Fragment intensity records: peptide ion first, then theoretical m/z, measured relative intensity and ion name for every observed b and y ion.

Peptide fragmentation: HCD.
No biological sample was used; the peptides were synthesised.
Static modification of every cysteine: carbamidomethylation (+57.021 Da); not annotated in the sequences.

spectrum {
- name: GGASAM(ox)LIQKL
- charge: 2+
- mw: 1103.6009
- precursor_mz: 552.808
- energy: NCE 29
#Peak m/z	rel. int.	Annotation
115.050	0.090	b2
132.102	0.040	y1
186.087	0.360	b3
260.197	1.000	y2
273.119	0.220	b4
344.156	0.100	b5
381.233	0.060	y6++
388.255	0.380	y3
416.752	0.070	y7++
460.268	0.100	y8++
487.260	0.090	b10++
491.192	0.170	b6
501.340	0.320	y4
604.276	0.190	b7
614.424	0.350	y5
717.360	0.270	b8
761.459	0.560	y6
832.496	0.570	y7
845.419	0.200	b9
919.528	0.610	y8
973.514	0.060	b10
}

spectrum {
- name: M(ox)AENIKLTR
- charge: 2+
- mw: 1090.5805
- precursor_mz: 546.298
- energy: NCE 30
#Peak m/z	rel. int.	Annotation
175.119	0.380	y1
219.080	0.700	b2
276.167	0.400	y2
348.122	0.340	b3
372.740	0.190	y6++
389.251	0.620	y3
437.261	0.350	y7++
462.165	0.250	b4
472.780	0.330	y8++
517.346	1.000	y4
575.249	0.200	b5
630.430	0.420	y5
744.473	0.980	y6
873.515	0.940	y7
944.552	0.360	y8
}

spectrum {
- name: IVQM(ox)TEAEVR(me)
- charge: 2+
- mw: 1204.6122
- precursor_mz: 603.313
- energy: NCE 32
#Peak m/z	rel. int.	Annotation
189.135	0.550	y1
213.160	0.740	b2
288.203	0.810	y2
341.218	0.410	b3
359.690	0.080	y6++
417.246	0.360	y3
488.283	0.580	y4
497.237	0.170	y8++
546.771	0.440	y9++
617.325	0.540	y5
718.373	1.000	y6
865.408	0.380	y7
993.467	0.350	y8
}